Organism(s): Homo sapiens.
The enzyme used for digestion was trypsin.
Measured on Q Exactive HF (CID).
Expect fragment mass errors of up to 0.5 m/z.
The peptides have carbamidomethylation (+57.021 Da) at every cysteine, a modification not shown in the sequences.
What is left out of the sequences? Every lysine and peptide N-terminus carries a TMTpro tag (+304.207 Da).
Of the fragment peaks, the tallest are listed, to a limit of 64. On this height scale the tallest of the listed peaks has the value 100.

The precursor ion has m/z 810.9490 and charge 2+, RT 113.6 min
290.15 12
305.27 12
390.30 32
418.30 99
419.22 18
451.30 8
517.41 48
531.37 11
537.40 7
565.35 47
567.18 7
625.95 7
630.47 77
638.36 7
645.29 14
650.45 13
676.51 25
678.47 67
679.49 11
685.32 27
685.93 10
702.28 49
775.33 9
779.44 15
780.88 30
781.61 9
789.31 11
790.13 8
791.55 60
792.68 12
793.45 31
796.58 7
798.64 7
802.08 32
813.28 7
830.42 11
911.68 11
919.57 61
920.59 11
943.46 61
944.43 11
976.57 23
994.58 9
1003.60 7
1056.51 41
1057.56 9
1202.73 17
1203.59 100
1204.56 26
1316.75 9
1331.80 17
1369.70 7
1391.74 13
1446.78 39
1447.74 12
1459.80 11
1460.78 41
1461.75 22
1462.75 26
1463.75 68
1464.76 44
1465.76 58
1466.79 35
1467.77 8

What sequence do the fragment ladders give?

With m/z 810.9490 and charge 2+, the precursor has a neutral mass of 1619.883 Da.

y ladder as read from the C-terminus, with water plus a proton (19.018) as the base:
y2 290.15: +271.13 = a gap that fits D + R (order open)
y3 419.22: +129.07 = E
y5 645.29: +226.07 = a gap that fits E + P, or L/I + L/I (order open)
y6 702.28: +56.99 = G
y7 830.42: +128.14 = Q
y8 943.46: +113.04 = L/I
y9 1056.51: +113.05 = L/I
y10 1203.59: +147.08 = F
Intact peptide (MH+) less the final y ion: 417.30 = L/I with the terminal +304.21

b ladder (N-terminus first), start = proton (1.007):
b1 418.30: +417.29 = L/I with the terminal +304.21
b2 565.35: +147.05 = F
b3 678.47: +113.12 = L/I
b4 791.55: +113.08 = L/I
b5 919.57: +128.02 = Q
b6 976.57: +57.00 = G
b8 1202.73: +226.16 = a gap that fits E + P, or L/I + L/I (order open)
b9 1331.80: +129.07 = E
b10 1446.78: +114.98 = D
Mass difference, last b ion to MH+ minus H2O: 156.10 = R

Putting the steps together: LFLLQG[gap 226.16]EDR. This is not a full sequence. L stands for leucine or isoleucine, which have the same mass.

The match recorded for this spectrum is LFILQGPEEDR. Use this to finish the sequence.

The gap of 226.16 is PE, calculated 226.095.
Total: 1619.884 Da calculated, 1619.883 Da from the precursor.

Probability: 0.99
Labelled peaks: 290.15 = y2 | 390.30 = a1 | 418.30 = b1 | 419.22 = y3 | 537.40 = a2 | 565.35 = b2 | 645.29 = y5 | 650.45 = a3 | 678.47 = b3 | 679.49 = b3 isotope | 685.32 = y6-NH3 | 702.28 = y6 | 791.55 = b4 | 792.68 = b4 isotope | 802.08 = parent-H2O++ | 813.28 = y7-NH3 | 830.42 = y7 | 919.57 = b5 | 920.59 = b5 isotope | 943.46 = y8 | 944.43 = y8 isotope | 976.57 = b6 | 1056.51 = y9 | 1057.56 = y9 isotope | 1202.73 = b8 | 1203.59 = y10 | 1204.56 = y10 isotope | 1331.80 = b9 | 1446.78 = b10 | 1447.74 = b10 isotope